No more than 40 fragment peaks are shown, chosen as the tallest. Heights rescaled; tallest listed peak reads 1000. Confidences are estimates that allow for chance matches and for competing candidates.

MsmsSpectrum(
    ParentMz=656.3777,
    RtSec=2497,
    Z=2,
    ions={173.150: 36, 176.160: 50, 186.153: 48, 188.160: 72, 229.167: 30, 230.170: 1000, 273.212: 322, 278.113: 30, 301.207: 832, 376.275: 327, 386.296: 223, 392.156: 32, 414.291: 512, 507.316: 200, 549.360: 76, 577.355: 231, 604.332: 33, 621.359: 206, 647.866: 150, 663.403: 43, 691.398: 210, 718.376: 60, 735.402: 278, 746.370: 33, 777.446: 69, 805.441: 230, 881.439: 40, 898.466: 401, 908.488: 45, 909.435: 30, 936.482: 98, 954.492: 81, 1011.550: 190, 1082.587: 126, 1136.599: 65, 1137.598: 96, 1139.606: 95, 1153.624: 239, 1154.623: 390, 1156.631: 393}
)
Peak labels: 230.17: tag ion, 273.21: a1, 278.11: internal YN, 301.21: b1, 376.28: y1, 386.30: a2, 392.16: internal YNN, 414.29: b2, 507.32: y2, 549.36: a3, 577.36: b3, 604.33: y3-17, 621.36: y3, 647.87: precursor-17^2+, 663.40: a4, 691.40: b4, 718.38: y4-17, 735.40: y4, 777.45: a5, 805.44: b5, 881.44: y5-17, 898.47: y5, 908.49: a6, 936.48: b6, 1011.55: y6
Potential peptides:
1. [TMT6plex]-AIYNNMK[TMT6plex], 0.99
Cleavages seen: 6 of 6
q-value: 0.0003
Protein match: Calcium-transporting ATPase sarcoplasmic/endoplasmic reticulum type (SERCA, P22700)
Location: 752-758
Measured neutral mass: 1310.741 Da
Stretches of unproven order: none

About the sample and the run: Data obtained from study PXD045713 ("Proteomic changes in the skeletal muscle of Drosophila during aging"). Sample from Drosophila melanogaster. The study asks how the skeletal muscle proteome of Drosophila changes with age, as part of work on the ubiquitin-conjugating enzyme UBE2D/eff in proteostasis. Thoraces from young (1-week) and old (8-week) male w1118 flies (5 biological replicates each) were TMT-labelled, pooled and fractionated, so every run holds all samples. Sample details: run type: fraction series; strain: w1118; material: thorax (skeletal muscle), male; mixed conditions: age 1 week and 8 weeks; fraction: 4. The digestion used trypsin. How were the spectra acquired? On Orbitrap Fusion, using HCD.